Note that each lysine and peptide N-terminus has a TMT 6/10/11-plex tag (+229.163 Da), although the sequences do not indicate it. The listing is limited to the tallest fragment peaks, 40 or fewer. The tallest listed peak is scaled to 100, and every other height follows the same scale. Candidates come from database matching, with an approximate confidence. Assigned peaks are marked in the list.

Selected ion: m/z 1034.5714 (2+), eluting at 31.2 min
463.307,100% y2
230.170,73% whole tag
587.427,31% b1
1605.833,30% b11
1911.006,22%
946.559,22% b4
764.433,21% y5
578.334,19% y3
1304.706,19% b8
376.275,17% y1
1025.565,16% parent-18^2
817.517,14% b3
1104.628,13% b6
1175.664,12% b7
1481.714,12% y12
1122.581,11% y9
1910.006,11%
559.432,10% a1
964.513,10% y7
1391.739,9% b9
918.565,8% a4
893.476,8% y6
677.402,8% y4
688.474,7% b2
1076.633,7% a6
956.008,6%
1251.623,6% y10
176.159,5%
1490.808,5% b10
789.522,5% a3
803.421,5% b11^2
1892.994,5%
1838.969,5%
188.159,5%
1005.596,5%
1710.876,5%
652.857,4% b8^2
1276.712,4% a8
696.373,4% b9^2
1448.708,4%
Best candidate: KTEESAAESVDSK
Estimated confidence: 99%
Precursor mass error: -1.0 ppm
Explained intensity: 88%
Backbone bonds with an ion: 11 of 12
Protein: LP03547p (Srlp, Q9VG69)

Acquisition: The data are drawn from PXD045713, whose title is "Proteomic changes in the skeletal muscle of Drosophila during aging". Material from Drosophila melanogaster was analysed. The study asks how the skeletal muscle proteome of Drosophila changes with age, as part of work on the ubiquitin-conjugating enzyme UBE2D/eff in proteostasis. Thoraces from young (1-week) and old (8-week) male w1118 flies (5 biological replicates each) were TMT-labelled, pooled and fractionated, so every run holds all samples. Sample conditions: run type: fraction series; strain: w1118; material: thorax (skeletal muscle), male; mixed conditions: age 1 week and 8 weeks; fraction: 6. Proteolytic enzyme: trypsin. Spectra were acquired by HCD fragmentation; the instrument was Orbitrap Fusion.